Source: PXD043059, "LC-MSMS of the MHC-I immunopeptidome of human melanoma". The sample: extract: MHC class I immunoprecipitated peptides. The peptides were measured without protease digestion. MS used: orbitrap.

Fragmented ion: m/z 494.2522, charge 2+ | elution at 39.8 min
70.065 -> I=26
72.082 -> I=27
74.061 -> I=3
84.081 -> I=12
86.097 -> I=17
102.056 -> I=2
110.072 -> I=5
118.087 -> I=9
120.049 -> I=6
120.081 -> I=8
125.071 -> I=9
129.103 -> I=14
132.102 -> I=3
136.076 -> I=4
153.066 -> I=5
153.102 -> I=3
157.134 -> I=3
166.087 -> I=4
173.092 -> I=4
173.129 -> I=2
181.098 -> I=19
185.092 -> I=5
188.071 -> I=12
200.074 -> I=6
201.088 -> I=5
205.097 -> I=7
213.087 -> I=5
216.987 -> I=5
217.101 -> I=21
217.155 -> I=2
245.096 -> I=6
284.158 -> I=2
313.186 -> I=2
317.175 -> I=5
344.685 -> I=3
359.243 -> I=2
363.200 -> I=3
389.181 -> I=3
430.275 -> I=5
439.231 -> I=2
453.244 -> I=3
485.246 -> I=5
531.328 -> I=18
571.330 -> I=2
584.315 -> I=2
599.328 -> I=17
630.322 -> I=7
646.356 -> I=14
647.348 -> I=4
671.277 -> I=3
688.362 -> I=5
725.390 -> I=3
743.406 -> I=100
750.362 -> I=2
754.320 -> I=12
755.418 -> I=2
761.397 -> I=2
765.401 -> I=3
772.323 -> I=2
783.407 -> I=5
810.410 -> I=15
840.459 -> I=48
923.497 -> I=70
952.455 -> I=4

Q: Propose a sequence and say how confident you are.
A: M[Oxidation]PPDTAARL, 99%

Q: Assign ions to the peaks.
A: P immonium 70.065; T immonium 74.061; L/I immonium 86.097; a1 120.049; y1 132.102; int. TA 173.092; b2-CH4SO 181.098; int. PD-CO 185.092; int. PD 213.087; a2 217.101; b2 245.096; y3 359.243; y7-H2O 2+ 363.200; y4 430.275; precursor-H2O 2+ 485.246; y5 531.328; y6 646.356; y7-H2O 725.390; y7 743.406; y8 840.459

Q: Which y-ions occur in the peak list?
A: y1, y3, y4, y5, y6, y7 and y8.

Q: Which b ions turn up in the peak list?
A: b2.

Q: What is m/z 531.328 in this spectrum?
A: The signal at m/z 531.328 corresponds to y5, namely the last 5 residues (TAARL), charge 1+.